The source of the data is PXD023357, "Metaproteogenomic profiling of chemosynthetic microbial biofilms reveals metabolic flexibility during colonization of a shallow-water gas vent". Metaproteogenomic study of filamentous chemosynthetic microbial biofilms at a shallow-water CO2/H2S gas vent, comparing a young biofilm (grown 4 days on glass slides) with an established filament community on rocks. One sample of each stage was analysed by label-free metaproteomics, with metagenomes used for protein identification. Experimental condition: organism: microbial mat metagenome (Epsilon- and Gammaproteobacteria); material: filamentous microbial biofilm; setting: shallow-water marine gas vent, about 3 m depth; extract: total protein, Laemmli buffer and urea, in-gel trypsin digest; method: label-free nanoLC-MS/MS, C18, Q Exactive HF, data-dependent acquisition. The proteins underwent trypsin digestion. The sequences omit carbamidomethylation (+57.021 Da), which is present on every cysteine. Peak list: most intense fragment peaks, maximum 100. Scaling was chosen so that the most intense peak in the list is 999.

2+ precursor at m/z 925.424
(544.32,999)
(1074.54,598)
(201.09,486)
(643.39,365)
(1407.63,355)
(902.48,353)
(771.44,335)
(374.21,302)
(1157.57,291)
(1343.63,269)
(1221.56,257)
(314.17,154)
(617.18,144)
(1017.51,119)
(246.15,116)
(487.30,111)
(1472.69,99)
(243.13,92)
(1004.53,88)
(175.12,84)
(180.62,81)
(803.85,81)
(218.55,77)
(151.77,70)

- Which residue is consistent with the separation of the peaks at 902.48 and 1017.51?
  The interval measures 115.03 and matches aspartate (D), residue mass 115.03.

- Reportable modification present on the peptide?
  The answer is yes: oxidation on M7.

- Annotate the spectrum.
  175.12 (y1 +R), 246.15 (y2 +A), 374.21 (y3 +Q), 487.30 (y4 +L), 544.32 (y5 +G), 643.39 (y6 +V), 771.44 (y7 +Q), 902.48 (y8 +M), 1017.51 (y9 +D), 1074.54 (y10 +G), 1221.56 (y11 +M[+15.9949]), 1407.63 (y13 +GE), 201.09 (b2 +AE), 314.17 (b3 +I), 1157.57 (y11-CH4SO), 1343.63 (y13-CH4SO), 243.13 (int. EI)

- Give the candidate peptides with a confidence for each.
  AEIEGEM[+15.9949]GDMQVGLQAR
Confidence: very strong, 99%

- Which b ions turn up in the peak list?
  b2 and b3.

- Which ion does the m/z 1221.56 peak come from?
  The signal at m/z 1221.56 corresponds to y11, namely the last 11 residues (MGDMQVGLQAR), charge 1+.

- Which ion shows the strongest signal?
  The ion y5 accounts for m/z 544.32: the last 5 residues (GLQAR), charge 1+.